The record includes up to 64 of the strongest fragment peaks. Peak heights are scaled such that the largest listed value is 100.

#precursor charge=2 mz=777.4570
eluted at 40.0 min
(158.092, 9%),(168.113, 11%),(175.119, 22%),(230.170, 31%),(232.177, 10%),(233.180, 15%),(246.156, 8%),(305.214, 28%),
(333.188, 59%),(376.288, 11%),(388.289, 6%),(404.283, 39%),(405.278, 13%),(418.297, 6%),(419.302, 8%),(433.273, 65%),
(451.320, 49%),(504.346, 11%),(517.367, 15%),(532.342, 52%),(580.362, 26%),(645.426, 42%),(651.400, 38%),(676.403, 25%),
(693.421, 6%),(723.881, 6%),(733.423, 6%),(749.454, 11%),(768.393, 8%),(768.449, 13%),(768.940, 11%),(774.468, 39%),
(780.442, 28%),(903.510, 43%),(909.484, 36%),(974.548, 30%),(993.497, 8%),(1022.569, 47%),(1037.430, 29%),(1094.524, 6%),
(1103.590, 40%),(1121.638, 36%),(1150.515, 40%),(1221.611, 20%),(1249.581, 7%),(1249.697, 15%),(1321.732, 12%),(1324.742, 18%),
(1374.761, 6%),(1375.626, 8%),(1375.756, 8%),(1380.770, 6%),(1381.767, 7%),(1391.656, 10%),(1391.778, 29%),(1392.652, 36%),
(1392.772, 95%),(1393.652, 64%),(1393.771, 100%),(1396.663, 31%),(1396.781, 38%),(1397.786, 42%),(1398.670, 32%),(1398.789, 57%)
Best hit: (tmtpro)-QVIEEAEK(tmtpro)
Certainty: 0.99
Modifications: a TMTpro tag on the N-terminus and a TMTpro tag on K8; Elemental formula: C56[13C]14H118N12[15N]4O22; Observed mass: 1552.899 Da; Order not fixed by the main ion series: none
Peak labels: cleaved tag at 305.214, a(1) at 405.278, b(1) at 433.273, y(1) at 451.320, a(2) at 504.346, b(2) at 532.342, y(2) at 580.362, b(3) at 645.426, y(3) at 651.400, precursor-18^2+ at 768.449, precursor-17^2+ at 768.940, b(4) at 774.468, y(4) at 780.442, b(5) at 903.510, y(5) at 909.484, b(6) at 974.548, y(6) at 1022.569, b(7) at 1103.590, y(7) at 1121.638

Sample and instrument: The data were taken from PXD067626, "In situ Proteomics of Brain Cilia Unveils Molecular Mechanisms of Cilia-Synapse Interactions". Origin (species): Mus musculus. Sample conditions: extract: streptavidin-enriched biotinylated proteins; fraction: fraction 3. Digestion enzyme: trypsin. Fragmented by HCD.